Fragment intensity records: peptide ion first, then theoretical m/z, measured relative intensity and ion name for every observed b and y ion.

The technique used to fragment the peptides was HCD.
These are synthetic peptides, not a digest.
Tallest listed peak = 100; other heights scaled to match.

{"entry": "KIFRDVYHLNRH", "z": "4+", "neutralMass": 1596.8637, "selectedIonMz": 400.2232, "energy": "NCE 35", "mz": [156.077, 213.614, 270.156, 312.178, 330.695, 338.686, 380.229, 389.255, 403.879, 420.217, 426.221, 452.902, 461.761, 469.751, 490.597, 527.265, 530.290, 539.305, 605.315, 643.854, 660.383, 676.364, 678.850, 759.451, 839.427, 922.515], "intensity": [52, 3, 56, 9, 3, 38, 3, 1, 1, 9, 84, 33, 2, 7, 70, 3, 4, 100, 1, 2, 2, 16, 7, 2, 2, 3], "ion": ["y1", "y3^2+", "y4^2+", "y2", "b5^2+", "y5^2+", "b6^2+", "b3", "y9^3+", "y6^2+", "y3", "y10^3+", "b7^2+", "y7^2+", "y11^3+", "y8^2+", "b8^2+", "y4", "y9^2+", "b10^2+", "b5", "y5", "y10^2+", "b6", "y6", "b7"]}

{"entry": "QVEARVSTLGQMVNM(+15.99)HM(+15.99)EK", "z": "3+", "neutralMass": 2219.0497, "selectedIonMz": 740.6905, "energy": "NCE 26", "mz": [460.702, 526.222, 585.317, 618.762, 650.838, 821.328, 920.396, 996.969, 1051.437, 1169.627], "intensity": [33, 33, 67, 33, 33, 100, 67, 67, 33, 33], "ion": ["y7^2+", "y8^2+", "b11^2+", "y10^2+", "b12^2+", "y6", "y7", "y17^2+", "y8", "b11"]}

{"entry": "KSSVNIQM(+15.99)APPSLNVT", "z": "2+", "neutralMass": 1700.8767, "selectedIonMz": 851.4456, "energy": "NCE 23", "mz": [216.134, 219.134, 333.177, 402.235, 446.261, 488.250, 516.278, 536.776, 585.303, 628.819, 629.362, 630.346, 685.361, 727.398, 742.382, 757.420, 791.917, 798.436, 904.456, 945.471, 975.493, 1072.546, 1073.530, 1256.630, 1369.714], "intensity": [1, 4, 6, 6, 2, 1, 3, 3, 2, 5, 18, 8, 6, 61, 44, 6, 100, 8, 9, 2, 54, 5, 6, 3, 4], "ion": ["b2", "y2", "y3", "b4", "y4", "b9^2+", "b5", "b10^2+", "b11^2+", "b12^2+", "b6", "y6", "b13^2+", "y7", "b14^2+", "b7", "b15^2+", "y8", "b8", "y9", "b9", "b10", "y10", "b12", "b13"]}

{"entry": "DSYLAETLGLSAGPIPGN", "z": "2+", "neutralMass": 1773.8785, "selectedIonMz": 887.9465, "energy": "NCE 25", "mz": [133.061, 190.082, 287.135, 366.130, 479.214, 497.272, 550.251, 554.293, 625.330, 679.293, 712.362, 780.341, 882.468, 893.425, 950.447, 995.552, 1063.531, 1096.600, 1150.563, 1278.621, 1488.758], "intensity": [3, 3, 100, 3, 3, 2, 3, 6, 3, 3, 10, 4, 8, 5, 9, 2, 9, 2, 2, 2, 1], "ion": ["y1", "y2", "y3", "b3", "b4", "y5", "b5", "y6", "y7", "b6", "y8", "b7", "y10", "b8", "b9", "y11", "b10", "y12", "b11", "b13", "b15"]}

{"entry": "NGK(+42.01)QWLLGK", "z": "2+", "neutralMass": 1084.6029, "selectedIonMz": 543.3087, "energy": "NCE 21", "mz": [147.113, 172.072, 204.134, 317.218, 342.177, 430.302, 457.777, 470.236, 486.287, 616.382, 656.315, 744.440, 769.399, 882.483, 914.546, 939.505, 971.567], "intensity": [13, 8, 100, 61, 59, 24, 21, 18, 33, 46, 9, 78, 23, 36, 11, 6, 7], "ion": ["y1", "b2", "y2", "y3", "b3", "y4", "y7^2+", "b4", "y8^2+", "y5", "b5", "y6", "b6", "b7", "y7", "b8", "y8"]}

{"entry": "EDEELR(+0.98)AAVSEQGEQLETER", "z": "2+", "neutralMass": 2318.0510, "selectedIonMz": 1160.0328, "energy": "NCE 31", "mz": [175.119, 245.077, 304.162, 374.119, 405.209, 503.162, 534.252, 616.246, 647.336, 773.331, 775.394, 844.368, 904.437, 915.405, 961.458, 1014.474, 1089.517, 1218.560, 1305.592, 1404.660, 1475.697, 1546.734, 1703.819], "intensity": [8, 7, 5, 14, 16, 19, 14, 15, 11, 3, 12, 5, 5, 4, 28, 2, 21, 19, 100, 39, 39, 41, 1], "ion": ["y1", "b2", "y2", "b3", "y3", "b4", "y4", "b5", "y5", "b6", "y6", "b7", "y7", "b8", "y8", "b9", "y9", "y10", "y11", "y12", "y13", "y14", "y15"]}

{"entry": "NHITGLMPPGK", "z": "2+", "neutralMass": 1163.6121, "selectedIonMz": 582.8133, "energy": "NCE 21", "mz": [252.109, 301.187, 365.193, 398.240, 466.241, 525.792, 636.346, 699.386, 767.387, 800.433, 913.518], "intensity": [100, 14, 71, 100, 14, 29, 14, 29, 71, 86, 86], "ion": ["b2", "y3", "b3", "y4", "b4", "y10^2+", "b6", "y7", "b7", "y8", "y9"]}

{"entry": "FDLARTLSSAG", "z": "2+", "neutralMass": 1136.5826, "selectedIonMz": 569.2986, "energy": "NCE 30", "mz": [147.076, 234.108, 263.103, 321.140, 376.187, 409.232, 496.264, 531.783, 603.325, 691.373, 704.373, 762.410, 817.457, 875.495, 904.489, 990.521, 991.521], "intensity": [68, 18, 80, 21, 21, 17, 13, 10, 10, 28, 13, 74, 64, 89, 69, 41, 100], "ion": ["y2", "y3", "b2", "y4", "b3", "b7^2+", "b9^2+", "b10^2+", "b5", "y7", "b6", "y8", "b7", "y9", "b8", "y10", "b9"]}

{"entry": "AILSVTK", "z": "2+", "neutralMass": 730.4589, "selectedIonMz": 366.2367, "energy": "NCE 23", "mz": [147.113, 185.128, 248.160, 274.176, 298.213, 330.718, 347.229, 434.261, 547.345, 660.429], "intensity": [1, 22, 6, 2, 1, 3, 3, 16, 100, 3], "ion": ["y1", "b2", "y2", "y5^2+", "b3", "y6^2+", "y3", "y4", "y5", "y6"]}

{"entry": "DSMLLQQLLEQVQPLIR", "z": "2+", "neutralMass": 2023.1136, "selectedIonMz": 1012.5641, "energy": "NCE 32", "mz": [175.119, 288.203, 334.107, 447.191, 498.340, 560.275, 626.398, 688.333, 725.467, 816.392, 853.525, 929.476, 982.568, 1095.652, 1208.736, 1336.795, 1464.853, 1577.937], "intensity": [49, 12, 41, 38, 100, 17, 39, 7, 18, 14, 43, 14, 47, 52, 34, 29, 27, 13], "ion": ["y1", "y2", "b3", "b4", "y4", "b5", "y5", "b6", "y6", "b7", "y7", "b8", "y8", "y9", "y10", "y11", "y12", "y13"]}

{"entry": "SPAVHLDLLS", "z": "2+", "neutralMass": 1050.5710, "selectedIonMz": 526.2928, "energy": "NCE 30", "mz": [106.050, 110.071, 185.092, 219.134, 256.129, 349.198, 355.198, 360.687, 417.229, 473.771, 492.257, 560.329, 605.341, 697.388, 720.367, 796.456, 833.452, 867.493, 946.536], "intensity": [22, 3, 5, 14, 5, 4, 1, 24, 23, 9, 6, 2, 5, 2, 39, 3, 100, 3, 18], "ion": ["y1", "H immonium", "b2", "y2", "b3", "y6^2+", "b4", "b7^2+", "b8^2+", "b9^2+", "b5", "y5", "b6", "y6", "b7", "y7", "b8", "y8", "b9"]}

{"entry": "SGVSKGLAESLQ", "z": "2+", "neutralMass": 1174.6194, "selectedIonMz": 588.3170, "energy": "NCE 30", "mz": [145.061, 147.076, 244.129, 260.160, 331.161, 347.193, 415.224, 458.740, 459.256, 476.235, 515.282, 516.278, 547.272, 629.362, 700.399, 829.441, 845.473, 916.473, 932.505, 1029.557], "intensity": [2, 100, 6, 19, 3, 4, 3, 6, 4, 3, 2, 3, 3, 10, 10, 14, 2, 25, 7, 20], "ion": ["b2", "y1", "b3", "y2", "b4", "y3", "b9^2+", "b10^2+", "b5", "y4", "b11^2+", "b6", "y5", "b7", "b8", "b9", "y8", "b10", "y9", "b11"]}

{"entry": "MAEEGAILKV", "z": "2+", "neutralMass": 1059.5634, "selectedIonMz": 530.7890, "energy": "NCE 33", "mz": [118.086, 203.085, 246.181, 332.127, 359.265, 461.170, 472.250, 472.349, 518.192, 543.386, 589.229, 600.408, 702.313, 729.451, 815.397, 858.493, 929.530], "intensity": [4, 100, 79, 34, 50, 6, 10, 22, 3, 8, 16, 51, 9, 49, 1, 84, 89], "ion": ["y1", "b2", "y2", "b3", "y3", "b4", "b9^2+", "y4", "b5", "y5", "b6", "y6", "b7", "y7", "b8", "y8", "y9"]}